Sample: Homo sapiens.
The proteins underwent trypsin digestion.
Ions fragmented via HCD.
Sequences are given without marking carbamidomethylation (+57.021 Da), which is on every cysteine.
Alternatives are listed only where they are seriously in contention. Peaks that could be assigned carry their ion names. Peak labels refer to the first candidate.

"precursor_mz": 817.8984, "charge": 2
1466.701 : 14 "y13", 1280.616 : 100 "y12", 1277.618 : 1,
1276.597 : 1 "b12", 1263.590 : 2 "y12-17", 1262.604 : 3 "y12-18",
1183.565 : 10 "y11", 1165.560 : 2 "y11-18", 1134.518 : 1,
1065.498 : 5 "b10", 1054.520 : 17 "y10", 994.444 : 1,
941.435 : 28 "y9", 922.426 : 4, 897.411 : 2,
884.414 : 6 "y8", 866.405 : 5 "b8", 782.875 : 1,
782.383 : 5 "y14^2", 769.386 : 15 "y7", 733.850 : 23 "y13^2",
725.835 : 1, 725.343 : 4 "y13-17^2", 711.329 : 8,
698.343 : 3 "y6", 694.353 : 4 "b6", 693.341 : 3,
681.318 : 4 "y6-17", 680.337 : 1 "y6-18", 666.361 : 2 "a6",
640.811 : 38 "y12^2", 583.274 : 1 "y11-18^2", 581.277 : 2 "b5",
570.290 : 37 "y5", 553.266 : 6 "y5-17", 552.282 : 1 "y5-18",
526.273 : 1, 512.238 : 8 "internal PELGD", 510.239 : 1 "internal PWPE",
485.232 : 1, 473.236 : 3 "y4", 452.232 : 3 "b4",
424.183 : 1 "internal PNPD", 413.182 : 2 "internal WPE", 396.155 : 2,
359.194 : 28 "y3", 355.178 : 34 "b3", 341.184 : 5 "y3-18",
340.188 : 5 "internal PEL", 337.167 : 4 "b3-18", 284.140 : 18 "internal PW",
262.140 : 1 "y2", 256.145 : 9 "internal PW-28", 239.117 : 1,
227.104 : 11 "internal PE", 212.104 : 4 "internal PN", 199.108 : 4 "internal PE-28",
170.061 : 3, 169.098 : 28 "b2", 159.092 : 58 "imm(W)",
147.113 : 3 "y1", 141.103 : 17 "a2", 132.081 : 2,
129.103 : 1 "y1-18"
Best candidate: APWPELGDAQPNPDK
Estimated probability: 0.99
Modified residues: none; Elemental formula: C73H107N19O24; Calculated mass: 1633.7736 Da; Mass error: +5.3 ppm; Source protein: Sodium-dependent phosphate transport protein 2B (SLC34A2, O95436); Residues: 2-16; Neutral mass: 1633.782 Da; Residues the ladder does not order: none